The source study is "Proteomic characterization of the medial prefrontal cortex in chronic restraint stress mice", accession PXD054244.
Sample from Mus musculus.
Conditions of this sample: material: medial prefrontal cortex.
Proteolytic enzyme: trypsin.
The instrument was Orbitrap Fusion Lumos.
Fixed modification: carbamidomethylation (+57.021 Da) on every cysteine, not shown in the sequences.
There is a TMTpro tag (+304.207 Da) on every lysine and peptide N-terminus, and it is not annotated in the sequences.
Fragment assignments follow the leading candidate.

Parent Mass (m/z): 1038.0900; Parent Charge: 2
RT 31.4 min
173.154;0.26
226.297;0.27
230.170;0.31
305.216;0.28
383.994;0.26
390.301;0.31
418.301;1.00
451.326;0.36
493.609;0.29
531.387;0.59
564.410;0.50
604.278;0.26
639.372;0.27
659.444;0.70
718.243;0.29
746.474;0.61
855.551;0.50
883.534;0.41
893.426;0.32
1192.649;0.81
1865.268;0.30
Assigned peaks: 451.326 -> y1 +K | 564.410 -> y2 +L | 1192.649 -> y8 | 418.301 -> b1 +L | 531.387 -> b2 +I | 659.444 -> b3 +Q | 746.474 -> b4 +S | 883.534 -> b5 +H | 390.301 -> a1 | 305.216 -> whole tag
Top candidate: LIQSHPESAEDLK, 99%
Modifications: only the fixed ones; Formula: C79[13C]14H153N19[15N]4O29; Precursor error: +4.8 ppm; Explained intensity: 63%; Backbone bonds with an ion: 7 of 12; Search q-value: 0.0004; Order not fixed by the main ion series: P6-D11